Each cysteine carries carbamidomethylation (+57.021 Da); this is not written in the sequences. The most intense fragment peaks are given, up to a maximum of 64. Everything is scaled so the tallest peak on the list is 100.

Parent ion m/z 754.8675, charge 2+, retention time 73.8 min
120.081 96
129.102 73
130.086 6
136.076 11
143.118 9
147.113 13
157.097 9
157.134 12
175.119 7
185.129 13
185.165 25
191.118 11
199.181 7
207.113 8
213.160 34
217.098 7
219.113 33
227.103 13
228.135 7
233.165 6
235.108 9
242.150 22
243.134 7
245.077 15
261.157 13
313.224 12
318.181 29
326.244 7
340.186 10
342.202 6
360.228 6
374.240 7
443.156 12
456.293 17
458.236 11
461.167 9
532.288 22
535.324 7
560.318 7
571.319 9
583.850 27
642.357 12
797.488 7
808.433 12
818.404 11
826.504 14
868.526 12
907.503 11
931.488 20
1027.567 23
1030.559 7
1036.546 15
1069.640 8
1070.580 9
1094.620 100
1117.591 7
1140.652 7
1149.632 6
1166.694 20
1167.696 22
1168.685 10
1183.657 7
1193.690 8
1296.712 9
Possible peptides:
1. EDFSVIEEWLNK, 99%
Formula: C69H101N15O23
Calculated mass: 1507.7195 Da
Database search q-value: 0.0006
Residues whose order the peaks leave open: E1-D2
Peak labels:
120.08,imm F
129.10,y1-H2O
130.09,y1-NH3
147.11,y1
245.08,b2
261.16,y2
342.20,VIE internal
374.24,y3
461.17,b4-H2O
560.32,y4
818.40,y6
931.49,y7
1030.56,y8
1117.59,y9
Apparently also in the isolation window: AIGVPPGLAIVAFGPK, 2+, precursor 753.96. Ions: b2 185.13, b3 242.15, b6 535.32, y11 1069.64, y12 1166.69

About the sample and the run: Proteolytic enzyme: trypsin. Fragmentation by HCD; spectra measured on Orbitrap Exploris 480.